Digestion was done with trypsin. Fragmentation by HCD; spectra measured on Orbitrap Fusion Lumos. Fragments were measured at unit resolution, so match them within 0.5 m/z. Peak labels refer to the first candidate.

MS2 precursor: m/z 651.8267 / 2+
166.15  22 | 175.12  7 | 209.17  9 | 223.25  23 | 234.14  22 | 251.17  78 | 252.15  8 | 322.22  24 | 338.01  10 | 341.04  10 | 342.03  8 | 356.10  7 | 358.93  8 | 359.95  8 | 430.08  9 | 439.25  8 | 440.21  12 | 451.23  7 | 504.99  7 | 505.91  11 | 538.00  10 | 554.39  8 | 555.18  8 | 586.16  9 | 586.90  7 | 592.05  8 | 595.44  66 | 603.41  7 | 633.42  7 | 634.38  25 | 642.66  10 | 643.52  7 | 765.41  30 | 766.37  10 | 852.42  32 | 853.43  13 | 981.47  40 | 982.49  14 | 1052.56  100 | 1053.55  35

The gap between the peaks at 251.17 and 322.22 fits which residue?
With a residue mass of 71.04, alanine (A) matches the gap of 71.05.

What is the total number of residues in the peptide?
It contains 12 residues.

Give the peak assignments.
175.12 -> y1 | 765.41 -> y7 | 852.42 -> y8 | 981.47 -> y9 | 1052.56 -> y10 | 595.44 -> y11(2+) | 251.17 -> b2 | 322.22 -> b3 | 451.23 -> b4 | 234.14 -> b2-17 | 223.25 -> a2 | 642.66 -> precursor-18(2+) | 766.37 -> y7 isotope | 853.43 -> y8 isotope | 982.49 -> y9 isotope | 1053.55 -> y10 isotope

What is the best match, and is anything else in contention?
* LHAESPSSGVYR (confidence 99%)

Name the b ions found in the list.
b2, b3 and b4.

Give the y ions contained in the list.
y1, y7, y8, y9, y10 and y11.

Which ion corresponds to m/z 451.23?
The peak at m/z 451.23 is assigned to b4, which represents the first 4 residues (LHAE), charge 1+.